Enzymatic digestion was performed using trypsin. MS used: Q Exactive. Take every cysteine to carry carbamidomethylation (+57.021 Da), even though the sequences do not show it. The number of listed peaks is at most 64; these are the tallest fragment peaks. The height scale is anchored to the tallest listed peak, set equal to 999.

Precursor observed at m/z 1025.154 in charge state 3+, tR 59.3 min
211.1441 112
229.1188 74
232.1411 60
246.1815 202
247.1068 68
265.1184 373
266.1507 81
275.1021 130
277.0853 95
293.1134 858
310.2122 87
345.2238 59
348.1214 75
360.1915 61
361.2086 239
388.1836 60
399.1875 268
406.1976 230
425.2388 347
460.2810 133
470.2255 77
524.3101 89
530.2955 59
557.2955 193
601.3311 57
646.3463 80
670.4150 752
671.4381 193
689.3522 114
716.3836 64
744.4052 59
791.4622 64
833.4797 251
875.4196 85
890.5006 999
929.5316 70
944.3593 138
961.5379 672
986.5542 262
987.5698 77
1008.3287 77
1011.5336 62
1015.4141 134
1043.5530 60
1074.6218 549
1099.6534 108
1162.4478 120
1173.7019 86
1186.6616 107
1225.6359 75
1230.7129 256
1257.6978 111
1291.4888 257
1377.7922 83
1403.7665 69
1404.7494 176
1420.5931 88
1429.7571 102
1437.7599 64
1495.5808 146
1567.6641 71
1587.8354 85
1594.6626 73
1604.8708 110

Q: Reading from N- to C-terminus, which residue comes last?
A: Lysine, written K.

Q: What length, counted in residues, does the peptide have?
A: It has 28 residues.

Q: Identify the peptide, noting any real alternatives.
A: EYIPSVDAGCQEAM[+15.9949]EFGVLAGYPLVDVK (near certain, 99%)

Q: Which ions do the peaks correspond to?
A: 211.1441 internal IP | 246.1815 y2 | 265.1184 a2 | 275.1021 b2-H2O | 277.0853 internal M[+15.9949]E | 293.1134 b2 | 310.2122 internal PLV | 348.1214 internal EAM[+15.9949] | 361.2086 y3 | 388.1836 b3-H2O | 399.1875 internal PSVD | 406.1976 b3 | 425.2388 internal PLVD | 460.2810 y4 | 470.2255 internal PSVDA | 524.3101 internal PLVDV | 670.4150 y6 | 689.3522 b6 | 833.4797 y7 | 875.4196 b8 | 890.5006 y8 | 961.5379 y9 | 1074.6218 y10 | 1173.7019 y11 | 1230.7129 y12 | 1377.7922 y13
Probable second peptide in the scan: EVETKEQIASTASISAGDSAIGGLIAEALDK (3+), giving 229.1188 b2 | 646.3463 y6 | 929.5316 y9 | 986.5542 y10 | 1429.7571 y15 | 1587.8354 y17